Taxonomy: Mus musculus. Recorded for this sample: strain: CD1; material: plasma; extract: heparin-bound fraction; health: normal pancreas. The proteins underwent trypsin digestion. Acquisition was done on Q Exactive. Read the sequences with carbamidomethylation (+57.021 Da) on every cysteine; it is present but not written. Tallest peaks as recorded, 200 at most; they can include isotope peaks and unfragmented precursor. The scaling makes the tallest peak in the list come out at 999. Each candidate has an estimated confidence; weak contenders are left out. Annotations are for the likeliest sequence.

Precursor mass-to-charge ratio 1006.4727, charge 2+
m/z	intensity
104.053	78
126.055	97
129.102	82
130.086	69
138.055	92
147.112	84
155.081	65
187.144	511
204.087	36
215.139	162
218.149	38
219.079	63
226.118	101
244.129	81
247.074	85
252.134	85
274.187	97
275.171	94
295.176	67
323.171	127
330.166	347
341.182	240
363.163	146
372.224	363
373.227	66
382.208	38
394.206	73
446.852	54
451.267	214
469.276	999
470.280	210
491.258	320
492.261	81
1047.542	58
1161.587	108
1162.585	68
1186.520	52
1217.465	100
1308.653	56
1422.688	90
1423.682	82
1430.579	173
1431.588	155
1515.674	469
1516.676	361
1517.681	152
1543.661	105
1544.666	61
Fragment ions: 147.112 y1 +K; 218.149 y2 +A; 275.171 y3 +G; 372.224 y4 +P; 469.276 y5 +P; 1047.542 y10; 1161.587 y11 +N; 1308.653 y12 +F; 1422.688 y13 +N; 215.139 b2 +TL; 330.166 b3 +D; 1217.465 b10; 1430.579 b12 +VN; 1543.661 b13 +I; 129.102 y1-18; 130.086 y1-17; 187.144 a2; 1515.674 a13; 155.081 int(PG); 219.079 int(DM-28); 226.118 int(PGA); 247.074 int(DM); 252.134 int(PPG); 323.171 int(PPGA); 363.163 int(FNT); 104.053 imm M; 373.227 y4+i; 470.280 y5+i; 1162.585 y11+i; 1423.682 y13+i; 1431.588 b12+i; 1516.676 a13+i; 1517.681 a13+2i; 1544.666 b13+i
Candidates:
#1 TLDMENFNTEVNIPPGAK + a sodium ion in place of a proton (+21.982 Da) (site open): probable
From protein: Inter-alpha-trypsin inhibitor heavy chain H2 (Itih2, Q61703)
Organism: Mus musculus